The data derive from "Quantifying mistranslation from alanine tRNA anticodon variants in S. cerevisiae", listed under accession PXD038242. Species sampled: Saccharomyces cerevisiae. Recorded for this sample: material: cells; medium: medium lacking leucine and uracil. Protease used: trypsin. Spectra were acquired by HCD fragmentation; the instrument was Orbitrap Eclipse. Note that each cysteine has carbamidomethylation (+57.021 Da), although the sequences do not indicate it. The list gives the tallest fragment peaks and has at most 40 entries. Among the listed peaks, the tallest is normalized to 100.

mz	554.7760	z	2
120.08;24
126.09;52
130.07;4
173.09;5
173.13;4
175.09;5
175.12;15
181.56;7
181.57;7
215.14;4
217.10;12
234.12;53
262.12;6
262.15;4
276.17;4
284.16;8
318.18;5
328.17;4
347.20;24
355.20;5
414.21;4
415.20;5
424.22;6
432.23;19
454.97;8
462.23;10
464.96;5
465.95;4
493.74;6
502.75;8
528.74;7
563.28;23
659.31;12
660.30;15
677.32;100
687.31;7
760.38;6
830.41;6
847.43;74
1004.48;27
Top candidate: NFK[+42.0106]NTDATR (near certain)
Molecular formula: C46H73N15O17; Monoisotopic mass: 1107.5309 Da; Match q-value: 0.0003; Order not shown by the fragments: N1-F2
Annotated peaks:
120.08;24 [immonium F]
126.09;52 [immonium K(ac)-NH3]
130.07;4 [n/a]
173.09;5 [internal-AT]
173.13;4 [n/a]
175.09;5 [n/a]
175.12;15 [y1]
181.56;7 [n/a]
181.57;7 [n/a]
215.14;4 [n/a]
217.10;12 [n/a]
234.12;53 [a2]
262.12;6 [b2]
262.15;4 [n/a]
276.17;4 [y2]
284.16;8 [n/a]
318.18;5 [internal-FK[+42.0106]]
328.17;4 [n/a]
347.20;24 [y3]
355.20;5 [n/a]
414.21;4 [b3-H2O]
415.20;5 [b3-NH3]
424.22;6 [y7 2+]
432.23;19 [b3]
454.97;8 [n/a]
462.23;10 [y4]
464.96;5 [n/a]
465.95;4 [n/a]
493.74;6 [n/a]
502.75;8 [n/a]
528.74;7 [n/a]
563.28;23 [y5]
659.31;12 [y6-H2O]
660.30;15 [y6-NH3]
677.32;100 [y6]
687.31;7 [n/a]
760.38;6 [n/a]
830.41;6 [y7-NH3]
847.43;74 [y7]
1004.48;27 [n/a]